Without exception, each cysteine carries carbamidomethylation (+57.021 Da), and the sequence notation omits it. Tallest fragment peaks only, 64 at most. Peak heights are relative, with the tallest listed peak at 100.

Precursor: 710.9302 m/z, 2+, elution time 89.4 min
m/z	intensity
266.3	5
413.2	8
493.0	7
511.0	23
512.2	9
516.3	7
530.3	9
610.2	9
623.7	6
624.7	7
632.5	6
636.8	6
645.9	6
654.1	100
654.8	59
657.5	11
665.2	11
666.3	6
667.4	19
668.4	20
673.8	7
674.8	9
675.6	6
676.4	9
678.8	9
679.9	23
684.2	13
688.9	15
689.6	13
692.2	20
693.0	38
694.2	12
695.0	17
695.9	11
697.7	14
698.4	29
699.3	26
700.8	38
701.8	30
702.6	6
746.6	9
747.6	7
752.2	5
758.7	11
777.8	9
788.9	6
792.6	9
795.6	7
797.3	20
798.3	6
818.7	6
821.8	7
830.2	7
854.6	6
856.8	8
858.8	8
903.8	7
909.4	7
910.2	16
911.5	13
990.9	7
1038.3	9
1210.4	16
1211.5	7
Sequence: IPGDQIVSVVFIK[+6.0201] - near certain, 99%
Calculated mass: 1419.8433 Da; Matched intensity: 28%; Cleavages seen: 8 of 12; Order not shown by the fragments: G3-D4, S8-V9, F11-K13
Fragment matches:
266.3	5	?
413.2	8	y3
493.0	7	b5-H2O
511.0	23	b5
512.2	9	?
516.3	7	?
530.3	9	?
610.2	9	?
623.7	6	?
624.7	7	?
632.5	6	?
636.8	6	?
645.9	6	?
654.1	100	y12 2+
654.8	59	?
657.5	11	?
665.2	11	?
666.3	6	?
667.4	19	?
668.4	20	?
673.8	7	?
674.8	9	?
675.6	6	?
676.4	9	?
678.8	9	?
679.9	23	?
684.2	13	?
688.9	15	?
689.6	13	?
692.2	20	?
693.0	38	?
694.2	12	?
695.0	17	?
695.9	11	?
697.7	14	?
698.4	29	y6
699.3	26	?
700.8	38	?
701.8	30	?
702.6	6	?
746.6	9	?
747.6	7	?
752.2	5	?
758.7	11	?
777.8	9	?
788.9	6	?
792.6	9	?
795.6	7	?
797.3	20	y7
798.3	6	y7 iso1
818.7	6	?
821.8	7	?
830.2	7	?
854.6	6	?
856.8	8	?
858.8	8	?
903.8	7	?
909.4	7	b9
910.2	16	y8
911.5	13	?
990.9	7	?
1038.3	9	y9
1210.4	16	y11
1211.5	7	y11 iso1

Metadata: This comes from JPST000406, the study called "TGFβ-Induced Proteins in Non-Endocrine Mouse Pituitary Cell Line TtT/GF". The sample was taken from Mus musculus. Sample details: strain: TtT/GF; material: cultured cells; silac mix: vehicle (light) and TGFβ (heavy); fraction: fraction 13. Proteins were cut into peptides with trypsin. Instrument = LTQ Orbitrap. Fragments were measured at unit resolution, so match them within 0.5 m/z.